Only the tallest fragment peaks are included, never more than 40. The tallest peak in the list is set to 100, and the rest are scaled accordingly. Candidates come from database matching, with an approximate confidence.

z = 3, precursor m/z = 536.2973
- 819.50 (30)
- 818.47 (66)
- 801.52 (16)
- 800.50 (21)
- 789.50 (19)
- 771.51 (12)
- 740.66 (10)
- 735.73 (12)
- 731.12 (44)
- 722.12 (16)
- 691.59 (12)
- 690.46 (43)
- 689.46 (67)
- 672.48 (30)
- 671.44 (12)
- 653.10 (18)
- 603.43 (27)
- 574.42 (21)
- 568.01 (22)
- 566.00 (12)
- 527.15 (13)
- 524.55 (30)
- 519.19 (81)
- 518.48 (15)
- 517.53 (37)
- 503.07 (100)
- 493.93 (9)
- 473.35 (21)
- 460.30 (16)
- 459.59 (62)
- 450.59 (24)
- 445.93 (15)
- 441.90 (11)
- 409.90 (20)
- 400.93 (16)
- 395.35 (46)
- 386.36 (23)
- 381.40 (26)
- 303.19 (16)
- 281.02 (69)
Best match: GPHVLVSVEDTGIGVK - 99%
Modifications: none
Chemical formula: C71H119N19O23
Monoisotopic mass: 1605.8726 Da
Bond coverage: 8 of 15
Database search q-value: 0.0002
Order not shown by the fragments: G1-V6, G12-I13, G14-V15
Annotation:
y3+	303.19
b8-H2O++	386.36
b8++	395.35
y8++	409.90
y9++	459.59
y5+	473.35
y10++	503.07
b10++ or y15+++	517.53
b11++	568.01
y6+	574.42
b6+	603.43
b13++	653.10
y7-H2O+	671.44
y7+	689.46
b15-H2O++	722.12
b15++	731.12
b8-H2O+	771.51
b8+	789.50
y8-H2O+	800.50
y8+	818.47
y8+ M+1	819.50

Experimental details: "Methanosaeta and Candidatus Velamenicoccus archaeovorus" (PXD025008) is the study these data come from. Metaproteomics of a methanogenic limonene-degrading enrichment culture containing Methanosaeta and the Omnitrophica (OP3) epibiont Candidatus Velamenicoccus archaeovorus, to study its predatory metabolism. Two replicate cultures were split by differential centrifugation into three cell fractions (10kS cells, 100S aggregates, 100S cells), each separated by SDS-PAGE into 10 gel slices. Sample details: run type: fraction series; organism: Methanosaeta and Candidatus Velamenicoccus archaeovorus (enrichment culture); material: cells; medium: methanogenic medium with limonene as carbon source; extract: 10 000 S pellet (10kS cells); fraction: gel slice 04. Enzyme used for proteolysis: trypsin. Fragmentation by CID; spectra measured on LTQ Orbitrap Velos. Low-resolution MS/MS; allow 0.5 m/z on fragment masses.